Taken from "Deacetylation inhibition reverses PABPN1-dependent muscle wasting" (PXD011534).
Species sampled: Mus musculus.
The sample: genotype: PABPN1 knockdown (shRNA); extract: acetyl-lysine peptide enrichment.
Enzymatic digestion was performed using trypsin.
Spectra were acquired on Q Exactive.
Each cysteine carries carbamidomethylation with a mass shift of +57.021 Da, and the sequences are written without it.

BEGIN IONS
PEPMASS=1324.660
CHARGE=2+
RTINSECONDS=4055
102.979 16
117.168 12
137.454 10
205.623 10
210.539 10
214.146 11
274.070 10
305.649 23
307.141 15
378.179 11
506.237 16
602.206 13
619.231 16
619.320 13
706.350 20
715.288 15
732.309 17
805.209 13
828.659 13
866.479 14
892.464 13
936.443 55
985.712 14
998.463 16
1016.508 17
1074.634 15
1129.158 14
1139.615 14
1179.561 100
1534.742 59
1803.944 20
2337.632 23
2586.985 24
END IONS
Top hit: ACNCLLLK(+42.01)VNQIGSVTESIQACK 99%
Mods: acetylation on K8
Chemical formula: C110H190N32O37S3
Theoretical neutral mass: 2647.3132 Da
Share of listed intensity explained: 56%
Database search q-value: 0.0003
Taxon: Mus musculus
Precursor neutral mass: 2647.305 Da
Order not shown by the fragments: A1-L5, L7-V9, N10-I12, G13-V15, T16-E17, C22-K23
Peak identities: 307.141 -> y2; 378.179 -> y3; 506.237 -> y4; 619.320 -> y5; 706.350 -> y6; 936.443 -> y8; 1179.561 -> y11; 1534.742 -> y14; 619.231 -> b5; 732.309 -> b6; 602.206 -> b5-NH3; 715.288 -> b6-NH3; 998.463 -> b8-NH3